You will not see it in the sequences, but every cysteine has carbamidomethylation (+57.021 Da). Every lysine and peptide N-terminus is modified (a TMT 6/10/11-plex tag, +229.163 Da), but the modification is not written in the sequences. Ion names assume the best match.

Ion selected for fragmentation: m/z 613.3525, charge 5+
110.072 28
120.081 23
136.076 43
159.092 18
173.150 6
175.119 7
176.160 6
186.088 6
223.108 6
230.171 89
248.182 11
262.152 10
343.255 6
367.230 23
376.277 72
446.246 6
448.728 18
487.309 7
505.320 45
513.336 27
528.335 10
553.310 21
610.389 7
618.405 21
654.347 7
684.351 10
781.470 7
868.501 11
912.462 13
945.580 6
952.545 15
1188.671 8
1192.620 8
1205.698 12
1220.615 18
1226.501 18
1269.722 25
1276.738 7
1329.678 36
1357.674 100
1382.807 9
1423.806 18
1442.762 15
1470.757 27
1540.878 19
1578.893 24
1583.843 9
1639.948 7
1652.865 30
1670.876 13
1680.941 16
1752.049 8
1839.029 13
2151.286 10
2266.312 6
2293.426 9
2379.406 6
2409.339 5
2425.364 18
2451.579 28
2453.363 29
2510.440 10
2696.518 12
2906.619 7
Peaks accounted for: [(376.277, "y1"), (513.336, "y2"), (610.389, "y3"), (952.545, "y7"), (1205.698, "y9"), (1276.738, "y10"), (1423.806, "y11"), (1680.941, "y14"), (2151.286, "y16"), (2266.312, "y17"), (2379.406, "y18"), (2510.440, "y19"), (2696.518, "y20"), (367.230, "b1"), (553.310, "b2"), (684.351, "b3"), (912.462, "b5"), (1269.722, "b6"), (1382.807, "b7"), (1540.878, "b9"), (1639.948, "b10"), (2453.363, "b18"), (1188.671, "y9-17"), (2425.364, "a18"), (110.072, "imm(H)"), (120.081, "imm(F)"), (159.092, "imm(W)"), (230.171, "intact tag")]
Interpretation: HWMLDKLTGVFAPRPSTGPHK
Confidence: 0.99
Could also be: none close
PTMs: only the fixed ones | Chemical formula: C133[13C]12H227N34[15N]3O33S | Mass error: +0.2 ppm | Cleavages seen: 15 of 20 | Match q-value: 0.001 | Observed mass: 3061.726 Da | Residues the ladder does not order: T8-G9, P13-R14, P15-G18

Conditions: The biological source of the sample is Homo sapiens. Recorded for this sample: strain: iPSC line with NKX2-1 GFP and SFTPC tdTomato reporters; material: iPSC-derived alveolar epithelial type 2 cells; genotype: doxycycline-inducible KRAS G12D in AAVS1; extract: whole proteome; tmt mix: doxycycline vs vehicle. Protease: trypsin. Spectra were acquired on Q Exactive HF-X. The peak lists were processed by MaxQuant, which moves fragments of known charge to their 1+ m/z.